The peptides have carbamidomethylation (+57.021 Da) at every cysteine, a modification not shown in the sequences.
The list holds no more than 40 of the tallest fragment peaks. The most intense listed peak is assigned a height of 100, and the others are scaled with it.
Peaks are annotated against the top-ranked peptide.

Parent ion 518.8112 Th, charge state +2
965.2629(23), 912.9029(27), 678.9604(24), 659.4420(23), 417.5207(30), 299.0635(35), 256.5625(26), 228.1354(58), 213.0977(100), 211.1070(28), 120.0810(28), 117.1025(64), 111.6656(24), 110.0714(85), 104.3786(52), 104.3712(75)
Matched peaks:
mz,ion
213.10,y(2)
228.14,b(2)
211.11,b(2)-NH3
110.07,imm H
Assignment: VQLGLSLLHG
Conf.: low, 60%
Close rivals: other [low, 40%]

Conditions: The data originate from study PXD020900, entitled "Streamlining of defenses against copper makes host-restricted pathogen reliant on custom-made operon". The material is from Bordetella bronchiseptica. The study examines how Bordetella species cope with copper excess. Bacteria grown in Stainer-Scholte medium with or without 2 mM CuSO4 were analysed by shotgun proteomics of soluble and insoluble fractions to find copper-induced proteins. The peptides come from proteins digested with trypsin. The measurements were made on Q Exactive.